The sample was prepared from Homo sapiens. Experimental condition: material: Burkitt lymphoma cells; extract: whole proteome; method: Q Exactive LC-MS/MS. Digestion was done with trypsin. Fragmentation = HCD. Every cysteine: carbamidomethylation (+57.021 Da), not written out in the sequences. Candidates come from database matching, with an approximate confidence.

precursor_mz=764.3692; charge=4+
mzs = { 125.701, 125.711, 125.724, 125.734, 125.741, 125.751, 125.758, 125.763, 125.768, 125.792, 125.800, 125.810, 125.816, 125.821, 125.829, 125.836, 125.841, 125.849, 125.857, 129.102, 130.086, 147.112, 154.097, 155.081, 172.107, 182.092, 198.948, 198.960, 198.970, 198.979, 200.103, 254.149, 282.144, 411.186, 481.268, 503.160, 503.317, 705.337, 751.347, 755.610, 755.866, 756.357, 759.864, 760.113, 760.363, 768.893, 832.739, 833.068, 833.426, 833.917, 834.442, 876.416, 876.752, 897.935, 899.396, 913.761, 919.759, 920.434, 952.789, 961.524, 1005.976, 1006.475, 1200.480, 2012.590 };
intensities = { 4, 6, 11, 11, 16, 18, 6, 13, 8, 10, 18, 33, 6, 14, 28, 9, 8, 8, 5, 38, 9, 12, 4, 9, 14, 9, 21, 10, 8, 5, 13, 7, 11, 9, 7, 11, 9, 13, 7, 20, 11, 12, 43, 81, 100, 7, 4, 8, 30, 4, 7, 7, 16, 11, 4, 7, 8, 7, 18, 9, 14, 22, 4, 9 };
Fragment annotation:
- 147.11: y1
- 705.34: y6
- 833.43: y7
- 961.52: y8
- 481.27: y8^2
- 768.89: y14^2
- 897.94: y16^2
- 1005.98: y18^2
- 832.74: y22^3
- 876.42: y23^3
- 200.10: b2
- 129.10: y1-18
- 130.09: y1-17
- 182.09: b2-18
- 282.14: b3-17
- 411.19: b4-17
- 899.40: b8-17
- 172.11: a2
- 759.86: precursor-18^4
- 760.11: precursor-17^4
- 760.36: precursor-17^4 M+1
- 833.07: y22^3 M+1
- 876.75: y23^3 M+1
- 1006.48: y18^2 M+1
Best hit: QAVEMKNDKSEEEQSSSSVKKDETNVK
Probability: 90%
Competing matches: none in contention
Precursor mass error: +0.6 ppm
Cleavages seen: 10 of 26
Protein: Heterogeneous nuclear ribonucleoproteins C1/C2 (HNRNPC, P07910)
Taxon: Homo sapiens
Observed mass: 3053.448 Da